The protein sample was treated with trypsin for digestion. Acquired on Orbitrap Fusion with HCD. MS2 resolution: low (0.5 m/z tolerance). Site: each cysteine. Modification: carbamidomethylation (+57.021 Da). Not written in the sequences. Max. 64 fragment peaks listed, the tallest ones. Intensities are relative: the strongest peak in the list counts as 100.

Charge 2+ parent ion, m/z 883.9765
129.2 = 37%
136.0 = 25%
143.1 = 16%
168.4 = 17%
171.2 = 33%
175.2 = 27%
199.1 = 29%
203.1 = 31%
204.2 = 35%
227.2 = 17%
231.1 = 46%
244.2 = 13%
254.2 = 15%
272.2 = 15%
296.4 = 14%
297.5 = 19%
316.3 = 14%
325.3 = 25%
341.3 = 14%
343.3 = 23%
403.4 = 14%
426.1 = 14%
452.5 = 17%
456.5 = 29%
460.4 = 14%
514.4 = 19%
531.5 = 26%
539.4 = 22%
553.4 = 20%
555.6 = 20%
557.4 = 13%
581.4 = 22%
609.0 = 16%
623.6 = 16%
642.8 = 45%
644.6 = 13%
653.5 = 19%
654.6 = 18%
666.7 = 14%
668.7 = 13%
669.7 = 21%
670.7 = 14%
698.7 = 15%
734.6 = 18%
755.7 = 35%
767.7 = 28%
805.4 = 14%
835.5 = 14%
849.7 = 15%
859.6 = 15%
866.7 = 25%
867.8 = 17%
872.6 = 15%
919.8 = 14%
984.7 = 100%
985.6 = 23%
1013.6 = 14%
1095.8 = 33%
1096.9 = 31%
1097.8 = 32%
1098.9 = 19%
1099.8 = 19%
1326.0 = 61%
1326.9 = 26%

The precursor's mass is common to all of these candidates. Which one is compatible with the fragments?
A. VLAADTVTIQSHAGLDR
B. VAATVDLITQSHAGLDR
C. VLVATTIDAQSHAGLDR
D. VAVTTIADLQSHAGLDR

B, VAATVDLITQSHAGLDR. How many b and y ions does each candidate match? 10 for A, 15 for B, 10 for C and 10 for D.

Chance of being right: 0.98
Labelled peaks:
143.1	a2
171.2	b2
175.2	y1
325.3	b4-H2O
343.3	b4
403.4	y3
460.4	y4
514.4	y5-NH3
531.5	y5
539.4	b6-H2O
557.4	b6
668.7	y6
755.7	y7
866.7	b9-H2O
867.8	b9-H2O isotope
984.7	y9
985.6	y9 isotope
1097.8	y10
1098.9	y10 isotope
1099.8	b11
1326.0	y12
1326.9	y12 isotope